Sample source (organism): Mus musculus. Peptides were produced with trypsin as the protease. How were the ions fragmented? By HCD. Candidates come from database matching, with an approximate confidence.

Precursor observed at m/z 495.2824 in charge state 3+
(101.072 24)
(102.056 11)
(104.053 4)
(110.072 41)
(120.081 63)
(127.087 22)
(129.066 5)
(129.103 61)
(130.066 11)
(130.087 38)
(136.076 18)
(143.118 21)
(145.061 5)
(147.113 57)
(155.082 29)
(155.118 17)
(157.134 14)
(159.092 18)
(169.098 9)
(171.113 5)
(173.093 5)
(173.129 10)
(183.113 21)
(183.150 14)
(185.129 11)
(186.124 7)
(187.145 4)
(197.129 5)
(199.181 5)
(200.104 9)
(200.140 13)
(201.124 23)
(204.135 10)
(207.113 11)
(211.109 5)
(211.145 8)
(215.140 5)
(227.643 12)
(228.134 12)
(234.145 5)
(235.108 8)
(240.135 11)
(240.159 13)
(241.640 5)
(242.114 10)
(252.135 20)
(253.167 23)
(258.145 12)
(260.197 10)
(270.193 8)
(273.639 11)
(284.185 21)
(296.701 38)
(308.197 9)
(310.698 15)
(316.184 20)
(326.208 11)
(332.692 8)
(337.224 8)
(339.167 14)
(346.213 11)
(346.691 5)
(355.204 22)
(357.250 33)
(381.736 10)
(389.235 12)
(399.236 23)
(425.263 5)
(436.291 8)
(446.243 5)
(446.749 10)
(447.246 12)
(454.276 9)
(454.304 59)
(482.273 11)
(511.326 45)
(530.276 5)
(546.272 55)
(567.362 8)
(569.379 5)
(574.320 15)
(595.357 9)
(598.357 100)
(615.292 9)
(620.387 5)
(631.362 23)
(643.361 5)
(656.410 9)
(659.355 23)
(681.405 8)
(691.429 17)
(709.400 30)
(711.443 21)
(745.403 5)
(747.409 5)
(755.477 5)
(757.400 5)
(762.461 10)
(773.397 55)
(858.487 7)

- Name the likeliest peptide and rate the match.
  LREM(ox)LNISGPPLK
Probability: 0.99

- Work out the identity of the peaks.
  102.06 -> Imm-E | 104.05 -> Imm-M | 127.09 -> b2-17(2+) | 129.10 -> y1-18 | 130.09 -> y1-17 | 147.11 -> y1 | 240.14 -> int(ISG-18) | 242.11 -> int(SGP) | 252.14 -> int(GPP) | 253.17 -> b2-17 | 258.15 -> int(ISG) | 260.20 -> y2 | 270.19 -> b2 | 273.64 -> b4(2+) | 308.20 -> int(PPL) | 339.17 -> int(SGPP) | 357.25 -> y3 | 399.24 -> b3 | 436.29 -> y4-18 | 454.30 -> y4 | 482.27 -> b4-64 | 511.33 -> y5 | 546.27 -> b4 | 595.36 -> b5-64 | 598.36 -> y6 | 631.36 -> a5 | 659.36 -> b5 | 709.40 -> b6-64 | 711.44 -> y7 | 745.40 -> a6 | 773.40 -> b6

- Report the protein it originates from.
  Cytosol aminopeptidase (Lap3, Q9CPY7), residues 67 to 79.

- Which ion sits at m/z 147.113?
  Assignment for m/z 147.113: y1, i.e. the last residue (K), charge 1+.

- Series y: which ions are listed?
  y1, y2, y3, y4, y5, y6 and y7.